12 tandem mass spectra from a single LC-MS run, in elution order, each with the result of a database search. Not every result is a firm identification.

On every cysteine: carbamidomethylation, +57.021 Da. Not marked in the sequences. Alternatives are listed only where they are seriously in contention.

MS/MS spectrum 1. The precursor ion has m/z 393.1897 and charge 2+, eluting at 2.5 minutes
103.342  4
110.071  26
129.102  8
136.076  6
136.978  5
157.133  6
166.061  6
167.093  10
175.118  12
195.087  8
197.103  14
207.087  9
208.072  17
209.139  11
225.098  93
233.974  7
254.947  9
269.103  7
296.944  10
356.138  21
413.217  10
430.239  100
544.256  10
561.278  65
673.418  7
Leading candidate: SHMPGTR (prob. 0.45)
Assignments:
y4+	430.239
b2+	225.098
y5+	561.278
Imm-H	110.071
b3+	356.138
a2+	197.103
y1+	175.118
y4-NH3+	413.217
y5-NH3+	544.256
b2-H2O+	207.087

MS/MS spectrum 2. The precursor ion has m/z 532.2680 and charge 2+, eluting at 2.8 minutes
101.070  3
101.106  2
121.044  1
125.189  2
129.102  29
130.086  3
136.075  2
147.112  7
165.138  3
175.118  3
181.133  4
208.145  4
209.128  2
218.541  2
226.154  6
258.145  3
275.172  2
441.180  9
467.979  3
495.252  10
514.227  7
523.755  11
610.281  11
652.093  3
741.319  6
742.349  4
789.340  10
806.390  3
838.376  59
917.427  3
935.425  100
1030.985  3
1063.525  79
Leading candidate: unidentified

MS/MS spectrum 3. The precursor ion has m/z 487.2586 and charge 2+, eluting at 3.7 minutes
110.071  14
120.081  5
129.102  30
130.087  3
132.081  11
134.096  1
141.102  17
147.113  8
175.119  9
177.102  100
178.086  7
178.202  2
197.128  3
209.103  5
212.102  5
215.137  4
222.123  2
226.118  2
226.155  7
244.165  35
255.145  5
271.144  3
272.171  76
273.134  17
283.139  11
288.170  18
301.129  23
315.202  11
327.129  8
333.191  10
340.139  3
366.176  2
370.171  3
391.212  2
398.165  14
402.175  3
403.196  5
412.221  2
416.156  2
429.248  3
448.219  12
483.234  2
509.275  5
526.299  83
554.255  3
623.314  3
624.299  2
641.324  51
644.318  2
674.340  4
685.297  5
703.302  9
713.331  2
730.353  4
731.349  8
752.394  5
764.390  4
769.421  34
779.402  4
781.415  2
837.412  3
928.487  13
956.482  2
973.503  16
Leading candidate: not identified

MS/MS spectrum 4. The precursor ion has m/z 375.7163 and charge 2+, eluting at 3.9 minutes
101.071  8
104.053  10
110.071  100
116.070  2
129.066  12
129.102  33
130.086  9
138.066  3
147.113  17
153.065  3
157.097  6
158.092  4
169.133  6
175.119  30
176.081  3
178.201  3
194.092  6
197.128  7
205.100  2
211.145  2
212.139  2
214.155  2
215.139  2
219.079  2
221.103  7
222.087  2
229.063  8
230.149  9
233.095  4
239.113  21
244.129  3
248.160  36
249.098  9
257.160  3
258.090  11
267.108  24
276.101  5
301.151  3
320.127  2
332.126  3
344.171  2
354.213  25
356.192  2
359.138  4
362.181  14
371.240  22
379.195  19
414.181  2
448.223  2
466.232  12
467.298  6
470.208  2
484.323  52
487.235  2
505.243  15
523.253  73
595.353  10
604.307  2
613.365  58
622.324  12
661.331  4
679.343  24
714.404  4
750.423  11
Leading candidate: no confident match

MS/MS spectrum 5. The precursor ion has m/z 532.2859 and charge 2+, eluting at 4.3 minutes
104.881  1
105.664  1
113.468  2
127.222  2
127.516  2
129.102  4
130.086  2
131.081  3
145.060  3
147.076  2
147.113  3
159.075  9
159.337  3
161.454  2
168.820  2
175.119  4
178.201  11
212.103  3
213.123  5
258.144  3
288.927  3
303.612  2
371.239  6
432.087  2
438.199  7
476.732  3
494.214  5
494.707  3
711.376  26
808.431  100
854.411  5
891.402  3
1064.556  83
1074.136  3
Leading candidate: no reliable match

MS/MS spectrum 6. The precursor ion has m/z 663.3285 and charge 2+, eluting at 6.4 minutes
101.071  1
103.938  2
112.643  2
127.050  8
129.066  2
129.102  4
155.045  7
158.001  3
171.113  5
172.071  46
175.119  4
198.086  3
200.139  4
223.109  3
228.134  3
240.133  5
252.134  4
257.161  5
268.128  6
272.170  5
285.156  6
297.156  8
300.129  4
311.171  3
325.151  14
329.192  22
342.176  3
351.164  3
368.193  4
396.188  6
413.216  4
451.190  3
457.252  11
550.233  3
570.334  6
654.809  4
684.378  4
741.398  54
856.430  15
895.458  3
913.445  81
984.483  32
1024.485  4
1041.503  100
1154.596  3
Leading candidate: unidentified

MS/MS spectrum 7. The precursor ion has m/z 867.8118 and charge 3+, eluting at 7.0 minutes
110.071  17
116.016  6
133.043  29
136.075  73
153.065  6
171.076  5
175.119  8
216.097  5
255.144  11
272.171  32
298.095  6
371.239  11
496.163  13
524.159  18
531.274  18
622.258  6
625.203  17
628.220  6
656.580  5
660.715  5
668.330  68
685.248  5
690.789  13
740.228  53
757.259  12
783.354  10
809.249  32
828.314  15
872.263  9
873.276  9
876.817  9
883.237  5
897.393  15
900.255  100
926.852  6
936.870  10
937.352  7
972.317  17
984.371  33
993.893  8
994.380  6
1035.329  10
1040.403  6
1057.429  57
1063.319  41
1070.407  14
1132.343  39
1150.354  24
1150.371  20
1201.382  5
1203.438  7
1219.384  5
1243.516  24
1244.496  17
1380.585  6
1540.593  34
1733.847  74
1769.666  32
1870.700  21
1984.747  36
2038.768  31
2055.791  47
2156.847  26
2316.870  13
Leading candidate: not identified

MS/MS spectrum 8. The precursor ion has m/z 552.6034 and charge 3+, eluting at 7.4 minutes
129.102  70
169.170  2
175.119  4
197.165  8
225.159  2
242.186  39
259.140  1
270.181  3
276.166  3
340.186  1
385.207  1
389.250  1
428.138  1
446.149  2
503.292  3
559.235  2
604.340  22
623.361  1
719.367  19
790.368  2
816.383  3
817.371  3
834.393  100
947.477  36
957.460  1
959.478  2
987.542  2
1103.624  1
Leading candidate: no confident match

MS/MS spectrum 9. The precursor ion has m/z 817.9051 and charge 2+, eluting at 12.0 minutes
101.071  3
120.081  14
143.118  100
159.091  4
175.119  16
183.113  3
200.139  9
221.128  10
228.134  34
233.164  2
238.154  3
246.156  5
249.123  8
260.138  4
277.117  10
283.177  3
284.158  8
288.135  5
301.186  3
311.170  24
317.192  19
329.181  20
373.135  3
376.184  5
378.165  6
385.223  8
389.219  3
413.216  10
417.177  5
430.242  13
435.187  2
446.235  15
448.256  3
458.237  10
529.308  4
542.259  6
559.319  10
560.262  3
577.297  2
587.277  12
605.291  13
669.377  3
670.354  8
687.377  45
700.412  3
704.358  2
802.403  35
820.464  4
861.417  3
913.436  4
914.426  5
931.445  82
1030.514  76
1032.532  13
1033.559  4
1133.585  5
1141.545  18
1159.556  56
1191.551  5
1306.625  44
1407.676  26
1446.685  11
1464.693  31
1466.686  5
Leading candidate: unknown

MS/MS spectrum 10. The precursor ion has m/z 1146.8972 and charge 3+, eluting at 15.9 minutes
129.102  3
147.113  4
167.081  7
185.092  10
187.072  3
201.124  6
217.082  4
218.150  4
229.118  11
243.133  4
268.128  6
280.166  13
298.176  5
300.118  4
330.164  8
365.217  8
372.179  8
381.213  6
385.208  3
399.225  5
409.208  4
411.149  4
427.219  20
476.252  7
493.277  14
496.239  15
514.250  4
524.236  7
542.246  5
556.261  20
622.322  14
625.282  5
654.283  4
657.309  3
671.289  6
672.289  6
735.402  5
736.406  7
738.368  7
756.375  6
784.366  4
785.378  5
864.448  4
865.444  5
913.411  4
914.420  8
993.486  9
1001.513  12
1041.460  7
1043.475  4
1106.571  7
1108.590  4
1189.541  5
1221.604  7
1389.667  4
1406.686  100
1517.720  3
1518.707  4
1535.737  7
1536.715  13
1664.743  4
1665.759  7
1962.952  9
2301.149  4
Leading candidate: unknown
Some peaks fit a peptide that may have been co-isolated: IDTPSLEEPSDLEELEQFAK, 2+, precursor 1145.55. Ions: y1+ 147.113, y2+ 218.150, b2+ 229.118, b3+ 330.164, y3+ 365.217, b4+ 427.219, y4+ 493.277, b5+ 514.250, y5+ 622.322, y6+ 735.402, b7+ 756.375, y7+ 864.448, y8+ 993.486, y9+ 1106.571, y10+ 1221.604

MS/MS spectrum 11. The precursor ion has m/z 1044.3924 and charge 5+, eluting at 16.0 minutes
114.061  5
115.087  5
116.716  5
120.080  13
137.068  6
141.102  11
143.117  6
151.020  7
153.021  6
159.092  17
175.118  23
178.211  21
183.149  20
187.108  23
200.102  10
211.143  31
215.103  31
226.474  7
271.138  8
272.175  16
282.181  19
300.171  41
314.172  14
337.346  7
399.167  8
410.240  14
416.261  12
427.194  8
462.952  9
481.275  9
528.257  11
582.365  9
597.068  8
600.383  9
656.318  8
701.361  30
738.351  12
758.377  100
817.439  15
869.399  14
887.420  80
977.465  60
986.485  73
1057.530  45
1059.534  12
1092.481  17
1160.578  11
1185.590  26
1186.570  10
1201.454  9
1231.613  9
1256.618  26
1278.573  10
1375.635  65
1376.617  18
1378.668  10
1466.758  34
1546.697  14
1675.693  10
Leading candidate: no peptide assigned

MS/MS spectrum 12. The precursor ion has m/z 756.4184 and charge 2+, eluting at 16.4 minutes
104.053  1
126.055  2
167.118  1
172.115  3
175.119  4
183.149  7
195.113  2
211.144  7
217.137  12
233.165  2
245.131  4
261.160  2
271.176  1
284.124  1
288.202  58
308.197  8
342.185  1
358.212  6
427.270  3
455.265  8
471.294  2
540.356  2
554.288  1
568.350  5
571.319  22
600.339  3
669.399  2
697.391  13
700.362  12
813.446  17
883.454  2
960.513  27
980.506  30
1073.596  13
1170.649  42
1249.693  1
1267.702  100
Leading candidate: none found

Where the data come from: Proteins were digested with trypsin. Run on Orbitrap Fusion Lumos.